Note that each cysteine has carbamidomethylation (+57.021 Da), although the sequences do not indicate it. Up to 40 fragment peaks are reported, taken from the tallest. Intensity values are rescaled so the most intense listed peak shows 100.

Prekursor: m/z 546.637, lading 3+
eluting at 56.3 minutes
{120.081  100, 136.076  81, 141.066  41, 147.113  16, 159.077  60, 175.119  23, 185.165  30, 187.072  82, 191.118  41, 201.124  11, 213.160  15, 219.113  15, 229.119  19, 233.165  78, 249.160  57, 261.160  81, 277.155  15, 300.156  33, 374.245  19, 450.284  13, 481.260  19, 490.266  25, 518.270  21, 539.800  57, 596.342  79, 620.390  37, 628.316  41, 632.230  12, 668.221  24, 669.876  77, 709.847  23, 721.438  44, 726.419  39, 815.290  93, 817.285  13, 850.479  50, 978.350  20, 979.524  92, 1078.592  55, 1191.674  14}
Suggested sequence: GELFLVEETGLFRK
Certainty: very high
PTMs: none
Elemental formula: C76H120N18O22
Theoretical neutral mass: 1636.8825 Da
Intensity explained: 69%
Bond coverage: 10 of 13
Source protein: Rho guanine nucleotide exchange factor 16 (ARHGEF16, Q5VV41)
Position in protein: 506-519
Taxon: Homo sapiens
Order not fixed by the main ion series: G1-E2, G10-L11, F12-R13
Explained peaks:
120.081	immonium F
147.113	y1
159.077	a2
185.165	int LV-28
187.072	b2
201.124	int VE-28
213.160	int LV
229.119	int VE
233.165	int LF-28
261.160	int LF
300.156	b3
374.245	int LFL
450.284	y3
481.260	y8-18^2+
490.266	y8^2+
539.800	y9^2+
596.342	y10^2+
620.390	y5
669.876	y11^2+
721.438	y6
726.419	y12^2+
850.479	y7
979.524	y8
1078.592	y9
1191.674	y10

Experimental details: This sample is of Homo sapiens origin. The protein sample was treated with trypsin for digestion. Fragmentation by HCD.